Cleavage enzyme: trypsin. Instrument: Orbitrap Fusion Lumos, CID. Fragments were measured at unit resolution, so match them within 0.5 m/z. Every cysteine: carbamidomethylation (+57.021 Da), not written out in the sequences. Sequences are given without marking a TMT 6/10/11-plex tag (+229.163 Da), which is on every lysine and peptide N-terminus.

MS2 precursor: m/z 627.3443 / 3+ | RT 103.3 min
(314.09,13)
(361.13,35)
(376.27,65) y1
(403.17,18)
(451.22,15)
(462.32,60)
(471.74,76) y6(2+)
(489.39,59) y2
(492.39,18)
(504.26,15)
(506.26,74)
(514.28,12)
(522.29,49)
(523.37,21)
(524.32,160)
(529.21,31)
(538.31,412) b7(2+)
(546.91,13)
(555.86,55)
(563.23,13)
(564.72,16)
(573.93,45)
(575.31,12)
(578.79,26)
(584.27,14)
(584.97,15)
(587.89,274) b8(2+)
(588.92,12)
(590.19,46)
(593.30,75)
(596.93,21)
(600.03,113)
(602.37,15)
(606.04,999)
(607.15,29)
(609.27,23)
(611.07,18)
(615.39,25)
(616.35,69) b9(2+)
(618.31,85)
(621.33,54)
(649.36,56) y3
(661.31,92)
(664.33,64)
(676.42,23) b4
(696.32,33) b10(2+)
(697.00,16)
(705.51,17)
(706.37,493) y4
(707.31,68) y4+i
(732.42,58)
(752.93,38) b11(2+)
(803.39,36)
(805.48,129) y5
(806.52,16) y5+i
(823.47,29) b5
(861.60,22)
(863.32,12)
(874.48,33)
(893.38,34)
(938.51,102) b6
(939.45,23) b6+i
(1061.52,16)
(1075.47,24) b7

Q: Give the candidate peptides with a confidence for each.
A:
  SM[Oxidation]VLFDHVGCLK | 99%

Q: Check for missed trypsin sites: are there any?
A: Missed sites: 0.

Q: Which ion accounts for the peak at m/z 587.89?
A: Assignment for m/z 587.89: b8(2+), i.e. the first 8 residues (SMVLFDHV), charge 2+.

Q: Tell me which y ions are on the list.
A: y1, y2, y3, y4, y5 and y6.